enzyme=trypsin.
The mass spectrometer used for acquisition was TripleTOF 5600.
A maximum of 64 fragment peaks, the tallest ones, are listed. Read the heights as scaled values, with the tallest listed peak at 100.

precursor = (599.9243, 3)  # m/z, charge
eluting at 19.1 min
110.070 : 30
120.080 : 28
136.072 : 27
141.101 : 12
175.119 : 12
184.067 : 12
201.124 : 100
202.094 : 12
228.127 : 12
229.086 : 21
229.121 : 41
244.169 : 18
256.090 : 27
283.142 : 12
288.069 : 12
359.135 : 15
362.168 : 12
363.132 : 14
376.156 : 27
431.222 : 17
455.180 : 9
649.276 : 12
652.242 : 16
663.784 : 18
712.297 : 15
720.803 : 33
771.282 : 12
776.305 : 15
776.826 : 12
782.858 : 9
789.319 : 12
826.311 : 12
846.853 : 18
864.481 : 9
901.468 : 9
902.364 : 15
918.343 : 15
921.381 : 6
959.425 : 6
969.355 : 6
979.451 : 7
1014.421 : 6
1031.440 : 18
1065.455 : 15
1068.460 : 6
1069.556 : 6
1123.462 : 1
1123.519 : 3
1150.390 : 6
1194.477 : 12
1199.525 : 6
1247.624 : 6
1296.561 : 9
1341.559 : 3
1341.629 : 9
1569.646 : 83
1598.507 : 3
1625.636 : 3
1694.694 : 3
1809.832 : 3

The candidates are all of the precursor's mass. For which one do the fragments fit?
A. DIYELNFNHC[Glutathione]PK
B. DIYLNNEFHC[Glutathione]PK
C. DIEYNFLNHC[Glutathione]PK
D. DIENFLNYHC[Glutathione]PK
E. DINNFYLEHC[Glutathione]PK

DINNFYLEHC[Glutathione]PK, candidate E.

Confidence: highly likely, 90%
Interpreted peaks: imm H at 110.07, imm F at 120.08, a_2 at 201.12, b_2 at 229.12, y_2 at 244.17, y_3 at 652.24, y_10-NH3++ at 776.83, y_5 at 918.34, y_6-NH3 at 1014.42, y_6 at 1031.44, y_7 at 1194.48, y_8 at 1341.56, y_10 at 1569.65